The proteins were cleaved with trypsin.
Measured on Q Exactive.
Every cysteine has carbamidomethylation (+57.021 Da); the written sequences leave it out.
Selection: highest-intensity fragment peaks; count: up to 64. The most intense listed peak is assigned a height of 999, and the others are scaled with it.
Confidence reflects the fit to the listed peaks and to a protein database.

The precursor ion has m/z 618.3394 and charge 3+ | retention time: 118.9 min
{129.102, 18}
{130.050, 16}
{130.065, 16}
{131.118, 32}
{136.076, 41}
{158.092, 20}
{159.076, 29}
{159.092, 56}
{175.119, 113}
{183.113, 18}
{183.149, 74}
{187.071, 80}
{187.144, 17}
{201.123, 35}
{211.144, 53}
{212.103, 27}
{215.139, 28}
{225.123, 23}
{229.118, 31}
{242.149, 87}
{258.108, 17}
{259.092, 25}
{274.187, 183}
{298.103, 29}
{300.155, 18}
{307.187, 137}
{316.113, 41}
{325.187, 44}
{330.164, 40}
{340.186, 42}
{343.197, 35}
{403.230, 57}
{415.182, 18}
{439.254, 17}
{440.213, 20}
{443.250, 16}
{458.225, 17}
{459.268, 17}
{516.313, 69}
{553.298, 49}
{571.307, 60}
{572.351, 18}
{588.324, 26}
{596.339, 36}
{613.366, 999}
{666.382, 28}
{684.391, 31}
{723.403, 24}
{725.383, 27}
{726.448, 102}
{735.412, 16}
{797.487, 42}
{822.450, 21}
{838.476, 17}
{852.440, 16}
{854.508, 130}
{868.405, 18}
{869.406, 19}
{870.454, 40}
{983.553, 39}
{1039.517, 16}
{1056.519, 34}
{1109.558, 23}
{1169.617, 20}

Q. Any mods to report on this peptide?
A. None.

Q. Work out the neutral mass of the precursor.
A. From (m/z − 1.00728) × 3 we get 1851.996 Da.

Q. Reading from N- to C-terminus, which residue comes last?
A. R, arginine.

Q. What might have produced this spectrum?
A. LQTLDLGEEGAIPLEVR - 0.98

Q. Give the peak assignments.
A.
* 175.119 = y1
* 274.187 = y2
* 403.230 = y3
* 516.313 = y4
* 613.366 = y5
* 307.187 = y5^2
* 726.448 = y6
* 797.487 = y7
* 854.508 = y8
* 983.553 = y9
* 1169.617 = y11
* 242.149 = b2
* 343.197 = b3
* 571.307 = b5
* 684.391 = b6
* 870.454 = b8
* 1056.519 = b10
* 158.092 = y1-17
* 596.339 = y5-17
* 225.123 = b2-17
* 325.187 = b3-18
* 439.254 = b4-17
* 553.298 = b5-18
* 666.382 = b6-18
* 723.403 = b7-18
* 852.440 = b8-18
* 159.076 = GE-28 internal
* 183.149 = IP-28 internal
* 187.071 = GE internal
* 187.144 = TL-28 internal
* 201.123 = LD-28 internal
* 211.144 = IP internal
* 215.139 = TL internal
* 229.118 = LD internal
* 258.108 = EGA internal
* 259.092 = EE internal
* 298.103 = GEE-18 internal
* 300.155 = LGE internal
* 316.113 = GEE internal
* 330.164 = TLD internal
* 340.186 = PLE internal
* 415.182 = DLGE internal
* 443.250 = TLDL internal
* 458.225 = QTLD internal